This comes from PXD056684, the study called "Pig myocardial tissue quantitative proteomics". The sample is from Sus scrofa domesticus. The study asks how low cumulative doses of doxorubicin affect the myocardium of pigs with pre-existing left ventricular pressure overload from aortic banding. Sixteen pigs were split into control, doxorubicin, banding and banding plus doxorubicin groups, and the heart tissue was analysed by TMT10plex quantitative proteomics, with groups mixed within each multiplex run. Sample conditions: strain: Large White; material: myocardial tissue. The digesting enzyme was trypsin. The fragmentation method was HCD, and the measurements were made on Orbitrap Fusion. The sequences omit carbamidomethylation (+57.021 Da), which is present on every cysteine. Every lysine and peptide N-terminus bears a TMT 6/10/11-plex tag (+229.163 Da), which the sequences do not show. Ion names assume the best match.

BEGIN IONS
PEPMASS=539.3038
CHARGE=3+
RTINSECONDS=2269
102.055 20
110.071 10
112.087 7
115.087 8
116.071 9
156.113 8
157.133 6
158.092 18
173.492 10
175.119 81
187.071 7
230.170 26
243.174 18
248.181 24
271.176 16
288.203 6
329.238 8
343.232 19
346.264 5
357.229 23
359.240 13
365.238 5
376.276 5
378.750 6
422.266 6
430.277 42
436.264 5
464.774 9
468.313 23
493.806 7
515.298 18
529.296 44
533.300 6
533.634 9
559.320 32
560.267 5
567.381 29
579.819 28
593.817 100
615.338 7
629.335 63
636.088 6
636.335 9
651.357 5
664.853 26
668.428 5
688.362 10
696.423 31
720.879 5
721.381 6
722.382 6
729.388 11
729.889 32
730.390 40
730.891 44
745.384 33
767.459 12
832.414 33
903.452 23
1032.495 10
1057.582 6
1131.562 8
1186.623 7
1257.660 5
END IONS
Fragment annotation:
102.055 immonium E
112.087 immonium R-NH3
158.092 y1-NH3
175.119 y1
187.071 int(GE)
230.170 tag ion
243.174 b2 2+
271.176 y2-NH3
288.203 y2
329.238 b1
357.229 b4 2+
359.240 y3
430.277 y4
436.264 b6 2+
464.774 b7 2+
468.313 b2-NH3
529.296 b8 2+
533.300 precursor-H2O 3+
533.634 precursor-H2O 3+ isotope
559.320 y5
567.381 b3-NH3
593.817 b9 2+
629.335 b10 2+
664.853 b11 2+
688.362 y6
696.423 b4-NH3
745.384 y7
767.459 b5-NH3
832.414 y8
903.452 y9
1032.495 y10
1057.582 b8
1131.562 y11
1186.623 b9
1257.660 b10
What it could be:
- VRVEASGEEAALR (prob. 0.99)
Modifications: only the fixed ones; Monoisotopic mass: 1614.8892 Da; Precursor mass error: +0.2 ppm; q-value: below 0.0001; Neutral mass: 1614.890 Da; Order not shown by the fragments: none